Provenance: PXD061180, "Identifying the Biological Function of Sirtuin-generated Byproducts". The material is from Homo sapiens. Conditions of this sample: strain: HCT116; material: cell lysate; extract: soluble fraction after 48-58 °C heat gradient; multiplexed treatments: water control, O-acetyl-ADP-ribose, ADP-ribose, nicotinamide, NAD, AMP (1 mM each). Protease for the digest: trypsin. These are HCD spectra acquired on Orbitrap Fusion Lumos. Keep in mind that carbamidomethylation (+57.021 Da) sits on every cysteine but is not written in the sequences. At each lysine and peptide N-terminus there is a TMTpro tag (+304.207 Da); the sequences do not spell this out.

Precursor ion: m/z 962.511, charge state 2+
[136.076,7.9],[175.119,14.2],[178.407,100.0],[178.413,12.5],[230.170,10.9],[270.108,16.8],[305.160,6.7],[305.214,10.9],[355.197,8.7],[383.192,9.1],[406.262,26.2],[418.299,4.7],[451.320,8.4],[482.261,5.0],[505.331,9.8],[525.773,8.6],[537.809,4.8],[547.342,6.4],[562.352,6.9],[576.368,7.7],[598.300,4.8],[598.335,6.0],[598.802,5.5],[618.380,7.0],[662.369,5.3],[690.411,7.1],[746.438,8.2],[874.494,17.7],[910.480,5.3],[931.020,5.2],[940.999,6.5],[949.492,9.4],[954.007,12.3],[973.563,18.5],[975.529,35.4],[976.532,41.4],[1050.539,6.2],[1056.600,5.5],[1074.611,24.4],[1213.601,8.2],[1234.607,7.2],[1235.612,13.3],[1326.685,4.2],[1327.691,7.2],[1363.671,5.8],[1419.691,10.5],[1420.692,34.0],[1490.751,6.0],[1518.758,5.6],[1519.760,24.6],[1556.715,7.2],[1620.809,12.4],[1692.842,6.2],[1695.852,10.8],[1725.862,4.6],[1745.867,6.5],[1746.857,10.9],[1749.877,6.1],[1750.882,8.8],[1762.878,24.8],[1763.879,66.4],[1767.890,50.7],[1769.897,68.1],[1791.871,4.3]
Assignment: TVGQGSDTYIYIFR (confidence 99%)
Mods: only the fixed ones | Monoisotopic mass: 1923.0063 Da | Share of listed intensity explained: 24% | Bonds covered: 9 of 13 | Taxon: Homo sapiens | Precursor neutral mass: 1923.007 Da | Residues the ladder does not order: G5-D7, Y11-F13
Annotation:
136.076	Y immonium
175.119	y(1)
305.160	y(2)-17
305.214	cleaved tag
406.262	b(1)
505.331	b(2)
562.352	b(3)
598.335	y(4)
690.411	b(4)
949.492	b(7)
975.529	y(7)
976.532	y(7) 13C
1050.539	b(8)
1213.601	b(9)
1234.607	y(10)
1326.685	b(10)
1419.691	y(12)
1518.758	y(13)